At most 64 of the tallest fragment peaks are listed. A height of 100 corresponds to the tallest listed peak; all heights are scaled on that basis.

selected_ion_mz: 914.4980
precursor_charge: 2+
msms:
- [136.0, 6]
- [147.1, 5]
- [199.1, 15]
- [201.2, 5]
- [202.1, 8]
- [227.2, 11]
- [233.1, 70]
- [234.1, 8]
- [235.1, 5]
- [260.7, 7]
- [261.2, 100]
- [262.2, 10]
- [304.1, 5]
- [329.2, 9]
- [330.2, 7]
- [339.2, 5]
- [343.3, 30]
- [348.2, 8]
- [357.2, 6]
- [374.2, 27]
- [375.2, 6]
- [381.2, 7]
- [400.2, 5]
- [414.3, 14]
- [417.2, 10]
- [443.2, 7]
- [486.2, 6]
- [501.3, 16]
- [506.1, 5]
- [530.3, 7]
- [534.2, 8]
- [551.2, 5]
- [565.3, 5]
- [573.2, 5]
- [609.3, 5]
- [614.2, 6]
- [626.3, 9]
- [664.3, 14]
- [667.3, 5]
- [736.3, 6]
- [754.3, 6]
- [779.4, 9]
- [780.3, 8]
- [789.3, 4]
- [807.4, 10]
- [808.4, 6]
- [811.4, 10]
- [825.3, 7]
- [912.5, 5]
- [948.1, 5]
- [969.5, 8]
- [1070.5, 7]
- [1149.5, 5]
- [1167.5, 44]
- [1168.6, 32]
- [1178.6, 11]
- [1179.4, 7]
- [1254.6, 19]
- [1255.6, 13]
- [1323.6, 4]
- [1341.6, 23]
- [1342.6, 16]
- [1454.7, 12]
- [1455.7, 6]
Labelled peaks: 147.1 is y1, 343.3 is y3, 414.3 is y4, 501.3 is y5, 664.3 is y6, 811.4 is y7, 912.5 is y8, 969.5 is y9, 1070.5 is y10, 1167.5 is y11, 1254.6 is y12, 1341.6 is y13, 1454.7 is y14, 261.2 is b2, 374.2 is b3, 1149.5 is y11-H2O, 1323.6 is y13-H2O, 357.2 is b3-NH3, 233.1 is a2, 136.0 is immonium Y, 375.2 is b3 13C, 1168.6 is y11 13C, 1255.6 is y12 13C, 1342.6 is y13 13C, 1455.7 is y14 13C
Likeliest peptide: FIILSSPTGTFYSAPVK
Match confidence: firm, 99%
Modified residues: none
Monoisotopic mass: 1826.9818 Da
Bonds covered: 14 of 16
Protein match: branched-chain-amino-acid transaminase (Tery_0889, Q117N4)
Protein positions: 161-177
Observed mass: 1826.981 Da
Order not shown by the fragments: F1-I2, P15-V16

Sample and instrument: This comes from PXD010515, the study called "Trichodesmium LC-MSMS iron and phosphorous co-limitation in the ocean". Sample species: Trichodesmium erythraeum IMS101. Conditions of this sample: strain: IMS101. Protease: trypsin. For these measurements the instrument was Orbitrap Fusion. Expect fragment mass errors of up to 0.5 m/z.